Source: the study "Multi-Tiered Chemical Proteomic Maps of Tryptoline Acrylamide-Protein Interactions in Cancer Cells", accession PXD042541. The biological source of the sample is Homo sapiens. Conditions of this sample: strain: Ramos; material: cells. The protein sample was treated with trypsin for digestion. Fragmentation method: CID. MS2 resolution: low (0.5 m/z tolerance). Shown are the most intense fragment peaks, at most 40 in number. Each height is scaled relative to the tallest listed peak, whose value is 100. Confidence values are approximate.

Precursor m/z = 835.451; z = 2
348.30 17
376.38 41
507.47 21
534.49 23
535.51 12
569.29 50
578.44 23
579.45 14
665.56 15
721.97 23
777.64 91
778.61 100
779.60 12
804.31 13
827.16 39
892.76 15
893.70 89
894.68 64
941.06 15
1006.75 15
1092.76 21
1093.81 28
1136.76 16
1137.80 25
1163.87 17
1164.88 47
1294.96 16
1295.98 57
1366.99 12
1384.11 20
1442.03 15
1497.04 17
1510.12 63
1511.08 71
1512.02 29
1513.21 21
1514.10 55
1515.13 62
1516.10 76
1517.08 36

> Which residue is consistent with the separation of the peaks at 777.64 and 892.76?
Measured gap 115.12 versus residue mass 115.03: a match to aspartate (D).

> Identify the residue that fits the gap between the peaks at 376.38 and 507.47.
Taking the difference yields 131.09, in agreement with methionine (M), residue mass 131.04.

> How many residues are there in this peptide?
Number of residues: 12.

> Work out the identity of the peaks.
348.30 a1
376.38 b1
507.47 b2
534.49 y4
578.44 b3
665.56 b4
777.64 y6
778.61 b5
779.60 b5 isotope
892.76 y7
893.70 b6
894.68 b6 isotope
1092.76 y9
1136.76 b8
1163.87 y10
1294.96 y11

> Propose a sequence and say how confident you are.
- (tmtpro)-AMASLDNEFVLR (confidence 0.99)

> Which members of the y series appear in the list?
y4, y6, y7, y9, y10 and y11.